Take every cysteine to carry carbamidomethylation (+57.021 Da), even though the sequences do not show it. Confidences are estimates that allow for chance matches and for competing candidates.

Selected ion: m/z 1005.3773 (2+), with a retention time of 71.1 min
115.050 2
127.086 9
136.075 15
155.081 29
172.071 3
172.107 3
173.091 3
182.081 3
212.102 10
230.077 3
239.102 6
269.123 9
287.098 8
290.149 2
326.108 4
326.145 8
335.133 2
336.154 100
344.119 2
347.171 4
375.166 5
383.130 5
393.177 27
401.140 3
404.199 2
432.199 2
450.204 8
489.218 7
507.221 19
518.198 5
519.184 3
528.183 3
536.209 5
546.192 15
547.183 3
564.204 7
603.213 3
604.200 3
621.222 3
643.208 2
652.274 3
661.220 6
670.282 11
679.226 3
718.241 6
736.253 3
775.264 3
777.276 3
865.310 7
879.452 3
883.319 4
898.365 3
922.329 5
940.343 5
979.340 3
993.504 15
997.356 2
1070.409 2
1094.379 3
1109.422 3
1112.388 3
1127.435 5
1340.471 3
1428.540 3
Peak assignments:
| m/z | ion |
|---|---|
| 336.154 | y3 |
| 155.081 | int GP |
| 393.177 | y4 |
| 507.221 | y6 |
| 136.075 | Y immonium |
| 546.192 | b7-H2O |
| 670.282 | y7 |
| 212.102 | int GGP |
| 127.086 | int GP-CO |
| 269.123 | int GGGP |
| 287.098 | b4 |
| 865.310 | b10-H2O |
| 564.204 | b7 |
| 718.241 | b9-H2O |
| 239.102 | y2 |
| 661.220 | b8-H2O |
| 1127.435 | y13 |
| 940.343 | b11 |
| 375.166 | y4-H2O |
| 922.329 | b11-H2O |
| 536.209 | a7 |
| 383.130 | b6-H2O |
| 883.319 | b10 |
| 326.108 | b5-H2O |
| 1109.422 | y13-H2O |
| 182.081 | y1 |
| 172.071 | b3 |
| 401.140 | b6 |
| 898.365 | y10 |
| 1340.471 | b16 |
| 1094.379 | b13-H2O |
| 679.226 | b8 |
| 1428.540 | y16-H2O |
| 736.253 | b9 |
| 979.340 | b12-H2O |
| 230.077 | int GGD |
| 1112.388 | b13 |
| 997.356 | b12 |
| 1070.409 | y12 |
| 335.133 | int GNY |
| 344.119 | b5 |
| 115.050 | b2 |
Putative peptide: GGGDGGYN[Deamidated]GFGGDGGNYGGGPGY
Estimated confidence: 99%
Modifications: deamidation on N8
Precursor mass error: -2.9 ppm
Intensity explained: 81%
Backbone bonds with an ion: 18 of 22
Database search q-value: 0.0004
Source protein: Heterogeneous nuclear ribonucleoprotein A3 (HNRNPA3, P51991)
Protein positions: 261-283

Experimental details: Material from Homo sapiens was analysed. Sample details: material: prefrontal cortex, sarkosyl-insoluble filament extract; clinical group: FTLD-TDP type C; extract: sarkosyl-insoluble, chymotrypsin digest; fraction: 2. The digesting enzyme was chymotrypsin. Recorded with HCD fragmentation (instrument: Q Exactive Plus).